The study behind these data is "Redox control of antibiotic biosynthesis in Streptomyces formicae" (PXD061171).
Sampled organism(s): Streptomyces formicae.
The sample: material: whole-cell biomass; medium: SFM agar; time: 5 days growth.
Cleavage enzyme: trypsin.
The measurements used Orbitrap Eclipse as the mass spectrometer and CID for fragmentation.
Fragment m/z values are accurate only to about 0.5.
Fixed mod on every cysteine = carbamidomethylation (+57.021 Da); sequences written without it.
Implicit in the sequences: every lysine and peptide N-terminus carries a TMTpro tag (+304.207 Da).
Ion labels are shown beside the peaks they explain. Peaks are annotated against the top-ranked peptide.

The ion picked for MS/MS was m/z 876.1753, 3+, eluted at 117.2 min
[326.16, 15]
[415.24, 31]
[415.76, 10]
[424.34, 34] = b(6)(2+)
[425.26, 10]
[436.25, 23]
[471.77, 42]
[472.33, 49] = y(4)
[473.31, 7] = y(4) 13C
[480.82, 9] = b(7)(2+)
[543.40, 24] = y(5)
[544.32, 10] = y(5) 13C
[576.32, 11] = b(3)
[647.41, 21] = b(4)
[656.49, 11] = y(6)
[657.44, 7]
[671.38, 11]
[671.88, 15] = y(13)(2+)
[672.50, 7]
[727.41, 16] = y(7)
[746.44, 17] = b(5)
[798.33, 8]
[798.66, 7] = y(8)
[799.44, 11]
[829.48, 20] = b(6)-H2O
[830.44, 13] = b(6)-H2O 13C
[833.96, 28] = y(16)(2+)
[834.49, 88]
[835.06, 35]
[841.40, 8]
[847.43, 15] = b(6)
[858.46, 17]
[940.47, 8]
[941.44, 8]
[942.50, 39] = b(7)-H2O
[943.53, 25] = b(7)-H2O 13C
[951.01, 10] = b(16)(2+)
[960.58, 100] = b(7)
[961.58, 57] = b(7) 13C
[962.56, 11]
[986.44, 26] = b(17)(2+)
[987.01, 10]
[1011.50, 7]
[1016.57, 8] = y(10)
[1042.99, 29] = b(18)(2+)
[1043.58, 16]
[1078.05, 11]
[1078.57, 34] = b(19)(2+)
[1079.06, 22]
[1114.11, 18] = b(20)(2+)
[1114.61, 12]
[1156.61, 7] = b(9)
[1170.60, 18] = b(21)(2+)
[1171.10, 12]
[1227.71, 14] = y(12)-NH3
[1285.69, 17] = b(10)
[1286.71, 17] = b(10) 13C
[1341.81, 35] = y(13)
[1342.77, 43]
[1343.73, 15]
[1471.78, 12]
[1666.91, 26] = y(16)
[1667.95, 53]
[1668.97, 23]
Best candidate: AEAAVTLPVEPVEFAAALAALLR
How sure: 0.99
Modifications: only the fixed ones
Formula: C115[13C]7H201N27[15N]2O34
Theoretical neutral mass: 2625.5066 Da
Mass error: -1.0 ppm
Share of listed intensity explained: 57%
Bond coverage: 15 of 22
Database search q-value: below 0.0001
Protein match: Putative two-component system response regulator (KY5_2137, A0A291Q6N4)
Location: 104-126